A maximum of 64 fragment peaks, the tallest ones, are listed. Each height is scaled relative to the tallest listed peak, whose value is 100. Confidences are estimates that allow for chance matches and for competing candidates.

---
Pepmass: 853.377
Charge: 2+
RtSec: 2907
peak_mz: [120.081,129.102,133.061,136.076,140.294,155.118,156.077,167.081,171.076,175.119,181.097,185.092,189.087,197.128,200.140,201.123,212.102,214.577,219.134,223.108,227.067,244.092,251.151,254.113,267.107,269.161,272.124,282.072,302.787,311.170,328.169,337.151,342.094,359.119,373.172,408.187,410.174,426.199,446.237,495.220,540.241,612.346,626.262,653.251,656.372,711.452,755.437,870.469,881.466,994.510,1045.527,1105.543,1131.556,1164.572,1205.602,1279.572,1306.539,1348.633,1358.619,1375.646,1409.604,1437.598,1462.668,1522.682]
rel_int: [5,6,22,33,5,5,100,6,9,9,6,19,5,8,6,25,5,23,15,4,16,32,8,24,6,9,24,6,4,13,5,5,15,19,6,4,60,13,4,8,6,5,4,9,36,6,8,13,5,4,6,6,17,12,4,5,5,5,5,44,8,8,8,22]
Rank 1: DQDSESYERPVMIH - secure, 99%
Mods: none
Monoisotopic mass: 1704.7413 Da
Share of listed intensity explained: 34%
Cleavages seen: 7 of 13
Source protein: Threonine--tRNA ligase, cytoplasmic (THS1, P04801)
Protein positions: 586-599
Species: Saccharomyces cerevisiae
Measured neutral mass: 1704.739 Da
Interpreted peaks: 136.076 immonium Y, 156.077 y1, 227.067 b2-NH3, 244.092 b2, 251.151 y2-H2O, 269.161 y2, 328.169 internal PVM, 342.094 b3-NH3, 359.119 b3, 881.466 y7, 1131.556 y9, 1306.539 b11, 1409.604 a12, 1437.598 b12, 1462.668 y12

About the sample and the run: The material is from Saccharomyces cerevisiae. Experimental condition: medium: YPD. Proteolytic enzyme: trypsin. Source instrument: Q Exactive HF.